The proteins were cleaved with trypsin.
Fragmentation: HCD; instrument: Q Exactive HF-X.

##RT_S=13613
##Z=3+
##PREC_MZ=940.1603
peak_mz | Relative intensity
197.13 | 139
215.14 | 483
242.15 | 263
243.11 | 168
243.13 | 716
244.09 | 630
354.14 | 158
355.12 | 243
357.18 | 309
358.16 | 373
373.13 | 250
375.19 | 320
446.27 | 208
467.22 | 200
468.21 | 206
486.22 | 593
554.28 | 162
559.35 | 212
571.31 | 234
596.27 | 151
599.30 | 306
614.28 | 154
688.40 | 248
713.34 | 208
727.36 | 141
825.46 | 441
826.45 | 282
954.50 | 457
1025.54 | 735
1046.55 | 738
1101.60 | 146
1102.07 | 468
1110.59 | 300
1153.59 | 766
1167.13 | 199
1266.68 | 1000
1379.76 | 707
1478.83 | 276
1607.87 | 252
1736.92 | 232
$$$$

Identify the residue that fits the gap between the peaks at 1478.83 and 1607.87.
The separation is 129.04, consistent with glutamate (E) at residue mass 129.04.

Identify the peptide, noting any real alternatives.
LEDQLQGGQLEEVILQAEHELSLAR
How sure: near certain

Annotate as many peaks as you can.
| m/z | ion |
|---|---|
| 1266.68 | y11 |
| 1153.59 | y10 |
| 1046.55 | y19^2+ |
| 1025.54 | y9 |
| 243.13 | b2 |
| 1379.76 | y12 |
| 244.09 | int DQ |
| 486.22 | b4 |
| 215.14 | a2 |
| 1102.07 | y20-NH3^2+ |
| 954.50 | y8 |
| 825.46 | y7 |
| 358.16 | b3 |
| 357.18 | int DQL |
| 599.30 | b5 |
| 1110.59 | y20^2+ |
| 1478.83 | y13 |
| 242.15 | int QL |
| 1607.87 | y14 |
| 373.13 | int EDQ |
| 688.40 | y6 |
| 355.12 | int EDQ-H2O |
| 571.31 | a5 |
| 1736.92 | y15 |
| 559.35 | y5 |
| 446.27 | y4 |
| 468.21 | b4-H2O |
| 467.22 | int HELS |
| 1167.13 | y21^2+ |
| 243.11 | int QGG |
| 727.36 | b6 |

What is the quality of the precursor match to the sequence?
The expected m/z is 940.1576, making the error +2.9 ppm.

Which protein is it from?
NADH dehydrogenase [ubiquinone] 1 alpha subcomplex subunit 5 (A0A8I3X1K8, Callithrix jacchus), residues 88 to 112; number of other genes with the same peptide: 2.

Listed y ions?
y4, y5, y6, y7, y8, y9, y10, y11, y12, y13, y14, y15, y19, y20 and y21.